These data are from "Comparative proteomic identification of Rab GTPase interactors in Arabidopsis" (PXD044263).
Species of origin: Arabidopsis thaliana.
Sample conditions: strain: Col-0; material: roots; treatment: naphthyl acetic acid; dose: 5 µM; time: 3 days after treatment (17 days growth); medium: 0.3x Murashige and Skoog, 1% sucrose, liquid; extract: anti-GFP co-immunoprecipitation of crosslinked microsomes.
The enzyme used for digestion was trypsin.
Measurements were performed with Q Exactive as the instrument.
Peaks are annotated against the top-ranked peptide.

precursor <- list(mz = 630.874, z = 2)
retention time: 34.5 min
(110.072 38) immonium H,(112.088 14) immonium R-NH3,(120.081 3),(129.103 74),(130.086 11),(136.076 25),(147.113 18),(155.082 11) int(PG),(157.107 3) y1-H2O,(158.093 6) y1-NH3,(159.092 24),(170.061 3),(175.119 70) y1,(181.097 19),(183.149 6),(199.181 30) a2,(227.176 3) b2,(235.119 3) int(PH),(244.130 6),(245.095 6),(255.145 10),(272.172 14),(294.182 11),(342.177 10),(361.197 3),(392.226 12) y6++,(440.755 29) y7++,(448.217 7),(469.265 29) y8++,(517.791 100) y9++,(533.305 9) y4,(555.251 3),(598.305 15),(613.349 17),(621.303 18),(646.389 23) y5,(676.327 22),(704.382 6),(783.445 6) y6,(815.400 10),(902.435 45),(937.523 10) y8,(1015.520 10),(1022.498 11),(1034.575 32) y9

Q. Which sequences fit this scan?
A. LLPGPHLETKR (99%)

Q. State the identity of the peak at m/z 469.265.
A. The ion y8++ accounts for m/z 469.265: the last 8 residues (GPHLETKR), charge 2+.

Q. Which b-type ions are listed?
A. b2.